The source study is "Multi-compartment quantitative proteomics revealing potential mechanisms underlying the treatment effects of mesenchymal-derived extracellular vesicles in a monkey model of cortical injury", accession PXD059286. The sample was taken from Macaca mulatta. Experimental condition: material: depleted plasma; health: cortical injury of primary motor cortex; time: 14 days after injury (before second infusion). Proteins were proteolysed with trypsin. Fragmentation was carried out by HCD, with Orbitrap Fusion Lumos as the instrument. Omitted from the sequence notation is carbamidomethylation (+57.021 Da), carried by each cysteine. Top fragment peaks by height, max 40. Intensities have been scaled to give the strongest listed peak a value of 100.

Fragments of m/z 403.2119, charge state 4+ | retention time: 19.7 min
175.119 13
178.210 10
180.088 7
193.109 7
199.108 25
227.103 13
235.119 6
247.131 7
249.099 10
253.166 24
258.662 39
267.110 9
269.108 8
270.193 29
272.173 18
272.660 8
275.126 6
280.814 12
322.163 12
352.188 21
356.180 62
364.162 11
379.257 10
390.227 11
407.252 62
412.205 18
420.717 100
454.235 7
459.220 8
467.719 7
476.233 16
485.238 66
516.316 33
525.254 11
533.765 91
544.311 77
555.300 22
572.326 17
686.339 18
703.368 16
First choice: IRHHPEHMSGRPR
Probability: 0.99
Theoretical neutral mass: 1608.8168 Da; Mass error: +1.1 ppm; Bond coverage: 9 of 12; Source protein: Fibronectin (FN1, G7N8U7)
Annotated peaks:
175.119 13 y1
178.210 10 ?
180.088 7 ?
193.109 7 ?
199.108 25 int PE-CO
227.103 13 int PE
235.119 6 int HP
247.131 7 int HH-CO
249.099 10 int EH-H2O
253.166 24 b2-NH3
258.662 39 ?
267.110 9 int EH
269.108 8 int HM
270.193 29 b2
272.173 18 y2
272.660 8 b4^2
275.126 6 int HH
280.814 12 y7^3
322.163 12 ?
352.188 21 y6^2
356.180 62 y9^3
364.162 11 int HPE
379.257 10 a3
390.227 11 b3-NH3
407.252 62 b3
412.205 18 y7-NH3^2
420.717 100 y7^2
454.235 7 b7^2
459.220 8 ?
467.719 7 ?
476.233 16 y8-H2O^2
485.238 66 y8^2
516.316 33 a4
525.254 11 y9-NH3^2
533.765 91 y9^2
544.311 77 b4
555.300 22 y5-NH3
572.326 17 y5
686.339 18 y6-NH3
703.368 16 y6